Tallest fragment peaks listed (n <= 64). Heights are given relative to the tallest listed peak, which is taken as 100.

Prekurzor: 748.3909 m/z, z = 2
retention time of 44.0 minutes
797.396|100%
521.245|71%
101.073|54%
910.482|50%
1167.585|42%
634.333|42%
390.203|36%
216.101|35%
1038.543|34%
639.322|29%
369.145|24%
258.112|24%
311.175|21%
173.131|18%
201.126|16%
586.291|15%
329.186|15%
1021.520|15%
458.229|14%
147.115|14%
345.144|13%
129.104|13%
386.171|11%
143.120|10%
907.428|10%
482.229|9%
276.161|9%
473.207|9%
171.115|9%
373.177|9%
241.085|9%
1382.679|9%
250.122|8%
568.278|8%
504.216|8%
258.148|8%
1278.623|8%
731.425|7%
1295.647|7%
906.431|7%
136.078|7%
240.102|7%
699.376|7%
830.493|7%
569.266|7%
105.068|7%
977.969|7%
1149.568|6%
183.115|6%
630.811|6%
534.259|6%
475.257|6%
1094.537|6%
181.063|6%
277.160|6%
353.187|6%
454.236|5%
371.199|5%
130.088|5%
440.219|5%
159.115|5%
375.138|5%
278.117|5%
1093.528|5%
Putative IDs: {"LSQEQIYIMNEK": 0.99}
Modified residues: none; Formula: C65H106N16O22S; Theoretical neutral mass: 1494.7388 Da; Precursor mass error: +19.0 ppm; Share of listed intensity explained: 84%; Cleavages seen: 11 of 11; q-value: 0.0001
Explained peaks: y1 = 147.115, y2 = 276.161, y3 = 390.203, y4 = 521.245, y5 = 634.333, y6 = 797.396, y7 = 910.482, y8 = 1038.543, y9 = 1167.585, y10 = 1295.647, y11 = 1382.679, b2 = 201.126, b3 = 329.186, b4 = 458.229, b5 = 586.291, b6 = 699.376, y1-18 = 129.104, y1-17 = 130.088, y2-18 = 258.148, y3-17 = 373.177, y4-17 = 504.216, y8-17 = 1021.520, y9-18 = 1149.568, y10-17 = 1278.623, y10-18^2 = 639.322, b2-18 = 183.115, b3-18 = 311.175, b4-18 = 440.219, b5-18 = 568.278, b5-17 = 569.266, a2 = 173.131, internal SQ = 216.101, internal QE-18 = 240.102, internal QE = 258.112, internal IY = 277.160, internal SQE = 345.144, internal EQI-18 = 353.187, internal EQI = 371.199, internal MNE = 375.138, internal QEQ = 386.171, internal SQEQ = 473.207, internal EQIY = 534.259, imm(Q) = 101.073, imm(Y) = 136.078

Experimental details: Conditions of this sample: material: bacterial cells; medium: meat simulation medium; time: exponential growth phase. Protein digestion was performed with trypsin. Spectra were acquired by HCD fragmentation; the instrument was Q Exactive HF-X.